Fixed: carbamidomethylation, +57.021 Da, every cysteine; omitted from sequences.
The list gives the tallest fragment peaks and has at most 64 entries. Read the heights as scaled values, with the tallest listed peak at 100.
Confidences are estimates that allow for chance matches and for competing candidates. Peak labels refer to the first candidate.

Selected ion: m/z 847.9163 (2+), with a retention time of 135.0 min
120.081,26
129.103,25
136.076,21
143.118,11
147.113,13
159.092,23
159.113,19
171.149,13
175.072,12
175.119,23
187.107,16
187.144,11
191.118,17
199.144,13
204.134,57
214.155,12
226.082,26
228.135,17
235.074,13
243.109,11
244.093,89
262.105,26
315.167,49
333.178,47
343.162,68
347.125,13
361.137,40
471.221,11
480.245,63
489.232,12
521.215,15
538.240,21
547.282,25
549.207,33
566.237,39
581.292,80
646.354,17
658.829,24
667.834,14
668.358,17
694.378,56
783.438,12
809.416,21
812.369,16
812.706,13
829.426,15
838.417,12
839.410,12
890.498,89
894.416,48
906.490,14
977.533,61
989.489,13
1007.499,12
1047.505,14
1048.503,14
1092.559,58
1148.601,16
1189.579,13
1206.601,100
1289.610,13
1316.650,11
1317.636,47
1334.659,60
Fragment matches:
m/z 147.113: y1
m/z 204.134: y2
m/z 333.178: y3
m/z 480.245: y4
m/z 581.292: y5
m/z 694.378: y6
m/z 890.498: y8
m/z 977.533: y9
m/z 1092.559: y10
m/z 1206.601: y11
m/z 1334.659: y12
m/z 667.834: y12^2
m/z 175.072: b2
m/z 262.105: b3
m/z 489.232: b5
m/z 129.103: y1-H2O
m/z 187.107: y2-NH3
m/z 315.167: y3-H2O
m/z 1189.579: y11-NH3
m/z 1316.650: y12-H2O
m/z 1317.636: y12-NH3
m/z 658.829: y12-H2O^2
m/z 244.093: b3-H2O
m/z 343.162: b4-H2O
m/z 471.221: b5-H2O
m/z 839.410: precursor-NH3^2
m/z 228.135: internal VQ
m/z 243.109: internal QN
m/z 120.081: immonium F
Call: SSSVQNDSPVLTFEGK
How sure: very high
PTMs: none
Calculated monoisotopic mass: 1693.8159 Da
Backbone bonds with an ion: 13 of 15
Cleavage: one end was not made by the enzyme
Residues whose order the peaks leave open: P9-V10

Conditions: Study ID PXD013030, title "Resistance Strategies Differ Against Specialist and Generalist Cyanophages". The protein sample was treated with trypsin for digestion. Spectra were recorded on Q Exactive using HCD fragmentation.